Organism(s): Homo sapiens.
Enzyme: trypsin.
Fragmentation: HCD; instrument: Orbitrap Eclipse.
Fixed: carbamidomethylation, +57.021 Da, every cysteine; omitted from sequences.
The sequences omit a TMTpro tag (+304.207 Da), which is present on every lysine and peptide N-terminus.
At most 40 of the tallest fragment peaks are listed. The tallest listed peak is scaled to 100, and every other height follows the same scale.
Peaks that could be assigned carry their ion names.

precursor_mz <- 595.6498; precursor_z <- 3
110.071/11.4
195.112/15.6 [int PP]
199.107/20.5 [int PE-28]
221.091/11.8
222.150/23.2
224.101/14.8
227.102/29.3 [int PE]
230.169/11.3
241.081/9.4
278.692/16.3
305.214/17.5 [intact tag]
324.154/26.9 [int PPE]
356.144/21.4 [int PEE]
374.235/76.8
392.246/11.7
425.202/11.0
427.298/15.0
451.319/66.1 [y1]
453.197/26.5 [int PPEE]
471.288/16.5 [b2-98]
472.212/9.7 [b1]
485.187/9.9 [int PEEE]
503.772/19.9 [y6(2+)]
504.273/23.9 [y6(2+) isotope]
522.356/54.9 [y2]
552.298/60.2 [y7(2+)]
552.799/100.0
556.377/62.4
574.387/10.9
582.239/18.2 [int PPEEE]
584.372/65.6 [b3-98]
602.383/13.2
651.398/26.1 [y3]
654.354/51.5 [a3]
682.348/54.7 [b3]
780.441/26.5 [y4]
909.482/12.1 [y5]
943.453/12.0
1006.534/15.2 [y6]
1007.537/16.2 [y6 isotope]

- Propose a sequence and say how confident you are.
  S(ph)PLPPEEEAK (prob. 0.99)

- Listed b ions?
  b1 and b3.

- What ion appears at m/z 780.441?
  The ion at m/z 780.441 is y4, corresponding to the last 4 residues (EEAK), charge 1+.

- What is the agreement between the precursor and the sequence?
  The theoretical value, m/z 595.6491, yields a relative error of +1.2 ppm.

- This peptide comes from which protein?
  Heterogeneous nuclear ribonucleoprotein U-like protein 2 (HNRNPUL2, Q1KMD3), residues 228 to 237.